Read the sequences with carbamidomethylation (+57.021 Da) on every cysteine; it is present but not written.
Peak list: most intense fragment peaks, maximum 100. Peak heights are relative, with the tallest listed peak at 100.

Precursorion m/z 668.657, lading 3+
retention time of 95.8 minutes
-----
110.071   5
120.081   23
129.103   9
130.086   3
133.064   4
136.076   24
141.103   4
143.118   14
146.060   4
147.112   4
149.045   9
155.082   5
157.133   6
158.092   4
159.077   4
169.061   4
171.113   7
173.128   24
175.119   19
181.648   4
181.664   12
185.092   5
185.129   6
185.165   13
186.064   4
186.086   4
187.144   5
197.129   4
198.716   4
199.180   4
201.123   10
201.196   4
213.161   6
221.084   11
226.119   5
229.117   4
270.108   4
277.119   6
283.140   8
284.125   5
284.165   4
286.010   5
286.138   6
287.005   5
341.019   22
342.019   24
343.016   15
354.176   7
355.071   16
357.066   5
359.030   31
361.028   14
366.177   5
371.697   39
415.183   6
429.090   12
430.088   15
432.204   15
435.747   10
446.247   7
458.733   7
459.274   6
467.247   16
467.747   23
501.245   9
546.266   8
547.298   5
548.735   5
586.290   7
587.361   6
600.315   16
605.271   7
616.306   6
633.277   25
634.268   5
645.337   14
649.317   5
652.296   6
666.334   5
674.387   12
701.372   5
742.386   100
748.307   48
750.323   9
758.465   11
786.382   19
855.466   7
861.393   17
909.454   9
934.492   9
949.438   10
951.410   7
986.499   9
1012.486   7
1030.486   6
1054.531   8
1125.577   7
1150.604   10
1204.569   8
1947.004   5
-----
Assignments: 175.119 [y1]; 432.204 [y3]; 633.277 [y5]; 748.307 [y6]; 861.393 [y7]; 185.129 [b2]; 616.306 [b6]; 1030.486 [b10]; 158.092 [y1-NH3]; 415.183 [y3-NH3]; 1012.486 [b10-H2O]; 1125.577 [b11-H2O]; 157.133 [a2]
Interpretation: AIMQTALADDLIDSNPCR
Conf.: strong
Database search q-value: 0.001; Protein: Putative prophage phiRv2 integrase (Rv2659c, P9WMB3); Residues: 147-164; Species: Mycobacterium tuberculosis; Observed mass: 2002.949 Da; Stretches of unproven order: A1-I2, M3-A6, L7-D10, S14-N15, P16-C17

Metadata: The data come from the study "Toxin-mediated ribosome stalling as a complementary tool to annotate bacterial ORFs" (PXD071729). Source organism: Mycobacterium tuberculosis H37Rv. The proteins had been digested by trypsin. The experiment used Orbitrap Eclipse as its mass spectrometer.